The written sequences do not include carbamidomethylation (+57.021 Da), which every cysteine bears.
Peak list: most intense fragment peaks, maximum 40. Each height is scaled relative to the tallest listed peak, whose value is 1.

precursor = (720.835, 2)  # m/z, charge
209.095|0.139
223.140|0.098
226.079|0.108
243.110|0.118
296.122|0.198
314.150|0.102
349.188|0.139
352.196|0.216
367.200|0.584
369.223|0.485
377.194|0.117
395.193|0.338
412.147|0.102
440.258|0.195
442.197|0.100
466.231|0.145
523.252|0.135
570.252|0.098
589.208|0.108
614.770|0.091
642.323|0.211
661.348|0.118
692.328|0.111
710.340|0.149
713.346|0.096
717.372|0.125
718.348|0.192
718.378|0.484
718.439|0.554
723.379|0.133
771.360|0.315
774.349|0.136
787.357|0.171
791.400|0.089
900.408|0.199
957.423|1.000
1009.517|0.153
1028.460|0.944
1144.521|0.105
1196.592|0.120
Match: EPSVAGEESDAPPR (prob. 99%)
Mods: none
Calculated mass: 1439.6529 Da
Explained intensity: 50%
Backbone bonds with an ion: 7 of 13
Peak labels: 296.122 is b3-H2O+ | 352.196 is y3-NH3+ | 369.223 is y3+ | 395.193 is b4-H2O+ | 440.258 is y4+ | 442.197 is y8-NH3++ | 466.231 is b5-H2O+ | 523.252 is b6-H2O+ | 642.323 is y6+ | 771.360 is y7+ | 900.408 is y8+ | 957.423 is y9+ | 1028.460 is y10+

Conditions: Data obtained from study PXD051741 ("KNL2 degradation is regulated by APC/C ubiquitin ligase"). The analysed material came from Arabidopsis thaliana. Recorded for this sample: extract: IgG bead affinity purification, in-gel tryptic digest. Protein digestion was performed with trypsin. Instrument of acquisition: maXis.